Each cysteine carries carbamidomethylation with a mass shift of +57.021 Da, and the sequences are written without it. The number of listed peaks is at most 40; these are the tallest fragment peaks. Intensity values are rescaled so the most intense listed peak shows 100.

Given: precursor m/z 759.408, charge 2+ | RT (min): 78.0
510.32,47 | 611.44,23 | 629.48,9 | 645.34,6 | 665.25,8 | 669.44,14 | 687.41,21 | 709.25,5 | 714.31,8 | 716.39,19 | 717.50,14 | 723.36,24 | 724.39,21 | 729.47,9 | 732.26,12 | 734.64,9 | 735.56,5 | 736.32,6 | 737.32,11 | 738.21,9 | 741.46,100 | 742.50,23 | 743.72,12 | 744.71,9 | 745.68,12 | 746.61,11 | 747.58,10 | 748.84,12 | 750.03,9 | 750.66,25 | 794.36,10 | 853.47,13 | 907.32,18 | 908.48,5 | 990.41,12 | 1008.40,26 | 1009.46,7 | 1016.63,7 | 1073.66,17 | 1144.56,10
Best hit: LFLAGYELTPTMR(+6.02) (prob. 99%)
Modified residues: a heavy SILAC label on R13
Elemental formula: C64[13C]6H110N16O19S
Explained intensity: 38%
Bonds covered: 8 of 12
Source protein: Vacuolar protein sorting-associated protein 26B (Vps26b, Q8C0E2)
Organism: Mus musculus
Interpreted peaks: 510.32 y4; 611.44 y5; 853.47 y7; 1016.63 y8; 1073.66 y9; 1144.56 y10; 629.48 y11(2+); 665.25 b6; 794.36 b7; 907.32 b8; 1008.40 b9; 990.41 b9-18; 750.66 precursor-18(2+); 908.48 b8 M+1; 1009.46 b9 M+1

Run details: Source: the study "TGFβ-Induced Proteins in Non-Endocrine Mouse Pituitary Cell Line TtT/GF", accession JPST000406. Species of origin: Mus musculus. Sample conditions: strain: TtT/GF; material: cultured cells; silac mix: vehicle (light) and SB431542 TGFβ receptor I inhibitor (heavy); fraction: fraction 10. Proteins were subjected to digestion with trypsin. Instrument for these spectra: LTQ Orbitrap. Fragment m/z values are accurate only to about 0.5.